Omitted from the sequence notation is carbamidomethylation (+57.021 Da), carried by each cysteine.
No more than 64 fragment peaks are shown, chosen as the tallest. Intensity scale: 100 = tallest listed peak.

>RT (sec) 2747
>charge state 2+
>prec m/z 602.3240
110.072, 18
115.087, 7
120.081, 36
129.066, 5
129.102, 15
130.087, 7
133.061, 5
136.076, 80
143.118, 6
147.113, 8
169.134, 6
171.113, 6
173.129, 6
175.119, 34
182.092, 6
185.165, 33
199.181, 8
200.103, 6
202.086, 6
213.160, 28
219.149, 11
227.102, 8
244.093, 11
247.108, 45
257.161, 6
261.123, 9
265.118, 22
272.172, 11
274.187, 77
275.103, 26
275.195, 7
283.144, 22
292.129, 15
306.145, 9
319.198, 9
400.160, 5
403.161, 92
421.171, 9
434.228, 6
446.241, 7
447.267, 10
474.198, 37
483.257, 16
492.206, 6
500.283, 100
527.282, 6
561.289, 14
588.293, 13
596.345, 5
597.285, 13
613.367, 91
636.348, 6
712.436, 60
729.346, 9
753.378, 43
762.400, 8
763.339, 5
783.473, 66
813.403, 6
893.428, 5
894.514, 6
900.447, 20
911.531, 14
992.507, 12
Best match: EYQAVLPEVR
Reliability: confident
Protein: Arylsulfatase G (ARSG, Q96EG1)
Residues: 474-483
Observed mass: 1202.633 Da
Order not fixed by the main ion series: E1-Y2, P7-E8
Peaks accounted for: 175.119 y1 | 274.187 y2 | 500.283 y4 | 613.367 y5 | 712.436 y6 | 783.473 y7 | 911.531 y8 | 421.171 b3 | 492.206 b4 | 257.161 y2-NH3 | 483.257 y4-NH3 | 596.345 y5-NH3 | 447.267 y8-H2O²⁺ | 275.103 b2-H2O | 403.161 b3-H2O | 474.198 b4-H2O | 265.118 a2 | 143.118 int AV-CO | 171.113 int AV | 185.165 int VL-CO | 200.103 int QA | 213.160 int VL | 227.102 int PE | 292.129 int YQ | 136.076 Y immonium

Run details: Derived from Homo sapiens. The method of fragmentation was HCD.